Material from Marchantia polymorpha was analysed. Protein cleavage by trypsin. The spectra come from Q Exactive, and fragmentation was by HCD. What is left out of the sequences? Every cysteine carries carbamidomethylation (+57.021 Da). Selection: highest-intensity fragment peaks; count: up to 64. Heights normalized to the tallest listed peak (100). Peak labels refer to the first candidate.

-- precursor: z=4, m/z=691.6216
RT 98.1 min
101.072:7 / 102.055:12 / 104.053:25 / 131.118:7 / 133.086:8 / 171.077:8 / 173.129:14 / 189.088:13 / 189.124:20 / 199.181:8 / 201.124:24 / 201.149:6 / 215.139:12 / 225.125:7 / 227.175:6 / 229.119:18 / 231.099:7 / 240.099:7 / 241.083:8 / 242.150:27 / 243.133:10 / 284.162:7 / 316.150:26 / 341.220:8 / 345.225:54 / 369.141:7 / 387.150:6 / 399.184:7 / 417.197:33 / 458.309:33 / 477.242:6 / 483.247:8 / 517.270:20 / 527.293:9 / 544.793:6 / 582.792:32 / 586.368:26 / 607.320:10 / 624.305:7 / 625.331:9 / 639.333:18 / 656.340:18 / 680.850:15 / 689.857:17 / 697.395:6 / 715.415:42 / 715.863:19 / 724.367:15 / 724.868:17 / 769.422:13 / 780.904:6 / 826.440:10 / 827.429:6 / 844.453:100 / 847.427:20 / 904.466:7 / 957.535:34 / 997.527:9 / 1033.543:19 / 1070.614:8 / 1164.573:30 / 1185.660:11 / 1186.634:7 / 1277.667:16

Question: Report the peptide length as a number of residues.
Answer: Residue count: 24.

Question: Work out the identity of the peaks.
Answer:
| m/z | ion |
|---|---|
| 101.072 | immonium Q |
| 102.055 | immonium E |
| 104.053 | immonium M |
| 171.077 | int(TS-H2O) |
| 173.129 | int(VT-CO) |
| 189.088 | int(TS) |
| 189.124 | y2 |
| 199.181 | int(LI-CO) |
| 201.124 | int(VT) |
| 215.139 | int(IT) |
| 225.125 | b2-NH3 |
| 227.175 | int(LI) |
| 229.119 | int(VE) |
| 231.099 | int(TE) |
| 242.150 | b2 |
| 243.133 | int(IE) |
| 316.150 | int(SID) |
| 341.220 | b3 |
| 345.225 | y3 |
| 369.141 | int(EEQ-H2O) |
| 387.150 | int(EEQ) |
| 417.197 | int(TSID) |
| 458.309 | y4 |
| 517.270 | b9++ |
| 527.293 | int(EQIR) |
| 582.792 | b10++ |
| 586.368 | y5 |
| 607.320 | b5 |
| 639.333 | b11++ |
| 680.850 | b12-H2O++ |
| 689.857 | b12++ |
| 697.395 | y6-H2O |
| 715.415 | y6 |
| 724.367 | b13-H2O++ |
| 724.868 | b13-H2O++ M+1 |
| 780.904 | b14-H2O++ |
| 826.440 | y7-H2O |
| 827.429 | y7-NH3 |
| 844.453 | y7 |
| 847.427 | b15++ |
| 957.535 | y8 |
| 1070.614 | y9 |
| 1164.573 | b10 |
| 1185.660 | y10 |
| 1277.667 | b11 |

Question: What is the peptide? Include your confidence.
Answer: IQVEHPVTEMITSIDLIEEQIRVA - 0.99

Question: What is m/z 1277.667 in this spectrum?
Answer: m/z 1277.667 is due to b11, that is, the first 11 residues (IQVEHPVTEMI), charge 1+.

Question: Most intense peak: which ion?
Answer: Ion y7 is the peak at m/z 844.453: the last 7 residues (EEQIRVA), charge 1+.

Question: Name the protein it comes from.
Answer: Biotin carboxylase (AXG93_669s1170, A0A176W9Z8), residues 391 to 414.

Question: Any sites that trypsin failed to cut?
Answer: 1 altogether: after R22.